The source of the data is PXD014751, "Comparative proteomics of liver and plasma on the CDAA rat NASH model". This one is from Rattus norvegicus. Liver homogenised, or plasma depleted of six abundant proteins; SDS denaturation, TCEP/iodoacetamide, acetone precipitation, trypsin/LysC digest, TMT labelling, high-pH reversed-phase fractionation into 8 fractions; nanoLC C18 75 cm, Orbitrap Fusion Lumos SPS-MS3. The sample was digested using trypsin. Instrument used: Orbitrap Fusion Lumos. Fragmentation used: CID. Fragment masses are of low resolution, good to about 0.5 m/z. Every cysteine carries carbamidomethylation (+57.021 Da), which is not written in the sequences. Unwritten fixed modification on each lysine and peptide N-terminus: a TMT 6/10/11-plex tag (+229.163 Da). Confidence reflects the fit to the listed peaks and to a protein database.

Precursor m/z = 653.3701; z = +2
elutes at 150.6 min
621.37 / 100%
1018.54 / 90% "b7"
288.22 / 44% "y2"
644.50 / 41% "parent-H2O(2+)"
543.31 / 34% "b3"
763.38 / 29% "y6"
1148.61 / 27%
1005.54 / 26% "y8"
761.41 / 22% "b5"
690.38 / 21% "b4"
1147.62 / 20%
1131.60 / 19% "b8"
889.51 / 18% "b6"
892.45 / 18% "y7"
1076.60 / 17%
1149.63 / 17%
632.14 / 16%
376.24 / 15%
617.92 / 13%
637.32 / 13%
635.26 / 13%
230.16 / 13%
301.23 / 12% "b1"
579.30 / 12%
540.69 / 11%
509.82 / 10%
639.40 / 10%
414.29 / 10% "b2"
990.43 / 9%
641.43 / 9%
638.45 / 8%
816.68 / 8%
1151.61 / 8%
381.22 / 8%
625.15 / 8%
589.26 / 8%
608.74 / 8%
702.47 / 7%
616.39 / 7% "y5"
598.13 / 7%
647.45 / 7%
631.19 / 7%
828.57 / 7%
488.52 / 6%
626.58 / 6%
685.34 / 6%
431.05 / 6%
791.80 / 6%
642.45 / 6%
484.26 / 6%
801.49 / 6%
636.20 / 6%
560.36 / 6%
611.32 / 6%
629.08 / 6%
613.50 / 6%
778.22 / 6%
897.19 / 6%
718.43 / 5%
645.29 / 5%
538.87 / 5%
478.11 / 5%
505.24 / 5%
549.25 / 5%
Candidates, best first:
1. ALEFAQELR [very high, 99%]
PTMs: only the fixed ones
Chemical formula: C56[13C]4H97N14[15N]O17
Calculated monoisotopic mass: 1304.7291 Da
Precursor error: -2.7 ppm
Matched intensity: 42%
Cleavages seen: 8 of 8
Organism: Rattus norvegicus
Measured neutral mass: 1304.726 Da